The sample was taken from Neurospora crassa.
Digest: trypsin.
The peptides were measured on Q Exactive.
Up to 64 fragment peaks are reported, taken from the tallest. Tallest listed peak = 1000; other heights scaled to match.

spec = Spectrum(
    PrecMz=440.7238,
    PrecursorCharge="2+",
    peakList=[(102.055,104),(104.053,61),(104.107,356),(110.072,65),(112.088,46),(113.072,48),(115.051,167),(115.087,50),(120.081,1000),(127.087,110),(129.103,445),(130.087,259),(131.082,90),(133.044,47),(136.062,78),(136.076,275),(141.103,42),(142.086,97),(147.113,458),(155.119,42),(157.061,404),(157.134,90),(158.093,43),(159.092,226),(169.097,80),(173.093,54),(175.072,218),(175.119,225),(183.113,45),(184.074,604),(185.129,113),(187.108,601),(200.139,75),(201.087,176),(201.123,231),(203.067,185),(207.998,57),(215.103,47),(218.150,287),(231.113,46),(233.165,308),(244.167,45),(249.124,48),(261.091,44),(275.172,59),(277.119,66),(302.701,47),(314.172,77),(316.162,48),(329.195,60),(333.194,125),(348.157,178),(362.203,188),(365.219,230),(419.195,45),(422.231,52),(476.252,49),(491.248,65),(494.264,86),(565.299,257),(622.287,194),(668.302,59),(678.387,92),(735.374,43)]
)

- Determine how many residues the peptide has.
  8 residues in total.

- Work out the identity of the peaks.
  147.113 [y1]; 218.150 [y2]; 365.219 [y3]; 494.264 [y4]; 565.299 [y5]; 678.387 [y6]; 203.067 [b2]; 129.103 [y1-H2O]; 130.087 [y1-NH3]; 200.139 [y2-H2O]; 201.123 [y2-NH3]; 476.252 [y4-H2O]; 175.072 [a2]; 314.172 [internal IAE]; 348.157 [internal AEF]; 419.195 [internal AEFA]; 102.055 [E immonium]; 120.081 [F immonium]

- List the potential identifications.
  SDIAEFAK
Assignment confidence: 0.99

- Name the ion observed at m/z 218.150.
  m/z 218.150 is y2: the last 2 residues (AK), charge 1+.

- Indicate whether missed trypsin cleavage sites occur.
  No, none.

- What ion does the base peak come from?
  m/z 120.081: F immonium, the immonium ion of phenylalanine.

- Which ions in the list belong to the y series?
  y1, y2, y3, y4, y5 and y6.